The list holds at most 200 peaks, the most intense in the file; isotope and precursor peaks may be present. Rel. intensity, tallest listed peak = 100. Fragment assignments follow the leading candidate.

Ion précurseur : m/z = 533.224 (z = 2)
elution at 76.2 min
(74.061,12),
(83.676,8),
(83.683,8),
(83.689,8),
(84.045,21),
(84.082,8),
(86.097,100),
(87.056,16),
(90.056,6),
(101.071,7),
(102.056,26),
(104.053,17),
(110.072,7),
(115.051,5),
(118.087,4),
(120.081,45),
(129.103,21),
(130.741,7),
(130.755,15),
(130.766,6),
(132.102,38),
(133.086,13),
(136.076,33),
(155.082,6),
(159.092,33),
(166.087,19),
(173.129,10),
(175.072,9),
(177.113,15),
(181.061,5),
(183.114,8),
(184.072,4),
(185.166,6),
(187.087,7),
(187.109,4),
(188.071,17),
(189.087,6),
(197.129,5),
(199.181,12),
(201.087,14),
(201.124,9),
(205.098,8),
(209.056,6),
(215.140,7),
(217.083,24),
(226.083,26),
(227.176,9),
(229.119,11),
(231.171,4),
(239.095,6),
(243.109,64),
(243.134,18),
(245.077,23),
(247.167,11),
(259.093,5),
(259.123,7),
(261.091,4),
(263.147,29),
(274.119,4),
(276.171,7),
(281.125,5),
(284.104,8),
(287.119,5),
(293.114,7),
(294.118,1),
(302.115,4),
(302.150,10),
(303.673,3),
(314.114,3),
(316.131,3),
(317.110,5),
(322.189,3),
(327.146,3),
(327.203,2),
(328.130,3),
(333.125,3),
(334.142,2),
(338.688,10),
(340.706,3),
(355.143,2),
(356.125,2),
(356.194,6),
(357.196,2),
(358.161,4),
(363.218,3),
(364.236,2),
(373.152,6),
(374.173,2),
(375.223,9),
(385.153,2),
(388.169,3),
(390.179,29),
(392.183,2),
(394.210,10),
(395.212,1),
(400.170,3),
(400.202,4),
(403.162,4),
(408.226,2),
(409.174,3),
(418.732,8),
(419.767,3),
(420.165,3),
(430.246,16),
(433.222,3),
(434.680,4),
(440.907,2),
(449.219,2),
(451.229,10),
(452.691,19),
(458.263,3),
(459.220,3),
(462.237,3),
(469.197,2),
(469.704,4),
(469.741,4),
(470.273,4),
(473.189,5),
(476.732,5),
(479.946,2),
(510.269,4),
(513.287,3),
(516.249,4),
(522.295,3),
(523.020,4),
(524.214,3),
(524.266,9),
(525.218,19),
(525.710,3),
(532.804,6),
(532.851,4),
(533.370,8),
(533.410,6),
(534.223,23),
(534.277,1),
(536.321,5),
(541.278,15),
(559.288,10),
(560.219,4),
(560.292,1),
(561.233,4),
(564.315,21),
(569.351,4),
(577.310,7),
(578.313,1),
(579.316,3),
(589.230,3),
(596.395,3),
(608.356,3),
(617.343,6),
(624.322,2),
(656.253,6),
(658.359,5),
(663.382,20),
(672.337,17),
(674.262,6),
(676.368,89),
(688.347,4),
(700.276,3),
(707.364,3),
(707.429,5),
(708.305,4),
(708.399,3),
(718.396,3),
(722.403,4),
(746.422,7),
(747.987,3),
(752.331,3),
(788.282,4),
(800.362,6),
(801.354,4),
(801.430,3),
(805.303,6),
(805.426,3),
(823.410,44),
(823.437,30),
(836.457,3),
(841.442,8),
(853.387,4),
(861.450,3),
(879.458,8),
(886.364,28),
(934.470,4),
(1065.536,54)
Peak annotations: 132.102 (y1), 392.183 (y3), 245.077 (b2), 358.161 (b3), 473.189 (b4), 560.219 (b5), 674.262 (b6), 805.303 (b7), 243.134 (y2-18), 374.173 (y3-18), 656.253 (b6-18), 788.282 (b7-17), 217.083 (a2), 524.214 (precursor-18^2), 84.045 (imm E-18), 86.097 (imm L/I), 87.056 (imm N), 102.056 (imm E), 104.053 (imm M)
Top candidate: DELDSNMEL
Probability: 99%
Lower-ranked matches: none found
Formula: C42H68N10O20S
Calculated monoisotopic mass: 1064.4332 Da
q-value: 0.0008
Taxon: Homo sapiens
Measured neutral mass: 1064.433 Da
Stretches of unproven order: D1-E2
Further peaks fit a co-eluting peptide: NQFPGFKEV (2+, m/z 533.27): 118.087 (y1), 243.109 (b2), 375.223 (y3), 390.179 (b3), 522.295 (y4), 579.316 (y5), 676.368 (y6), 823.437 (y7)

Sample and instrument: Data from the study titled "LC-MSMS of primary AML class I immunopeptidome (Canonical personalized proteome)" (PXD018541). The sample was sourced from Homo sapiens. Sample conditions: material: xenograft tumor from NSG mouse; clinical group: acute myeloid leukemia; extract: MHC class I peptides. The peptides under study were measured in the absence of a protease digestion step. The mass spectrometer used for acquisition was Q Exactive HF.